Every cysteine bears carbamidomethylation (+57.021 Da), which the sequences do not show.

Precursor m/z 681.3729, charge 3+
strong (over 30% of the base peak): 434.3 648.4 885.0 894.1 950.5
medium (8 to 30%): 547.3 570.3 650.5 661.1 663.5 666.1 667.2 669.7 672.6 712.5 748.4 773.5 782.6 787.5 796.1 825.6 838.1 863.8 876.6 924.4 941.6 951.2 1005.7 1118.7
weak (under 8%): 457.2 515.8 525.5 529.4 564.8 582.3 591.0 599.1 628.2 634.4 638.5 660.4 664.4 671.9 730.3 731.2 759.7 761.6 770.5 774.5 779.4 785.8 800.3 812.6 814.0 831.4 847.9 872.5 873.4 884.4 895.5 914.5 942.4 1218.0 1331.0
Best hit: [Carbamyl]-VIDNNIIVLEDLTLDTAK [0.80]; else other [0.20]
Precursor neutral mass: 2041.097 Da
Ions assigned: 434.3 (y4), 529.4 (y5-H2O), 547.3 (y5), 582.3 (b5-NH3), 648.4 (y6), 666.1 (y12++), 712.5 (b6), 748.4 (b13++), 761.6 (y7), 779.4 (y14++), 796.1 (b14-H2O++), 825.6 (b7), 876.6 (y8), 885.0 (y16-H2O++), 894.1 (y16++), 924.4 (b8), 941.6 (y17-H2O++), 950.5 (y17++), 1005.7 (y9), 1118.7 (y10)

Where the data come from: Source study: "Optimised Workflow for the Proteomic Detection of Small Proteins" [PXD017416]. The analysed material came from Bacillus subtilis subsp. subtilis str. 168. Sample details: strain: 168 trp+; material: cells; extract: Lys-C digest; method: LTQ Orbitrap Elite, CID. MS2 fragmentation method: CID. The fragment scans are low resolution (about ±0.5 m/z).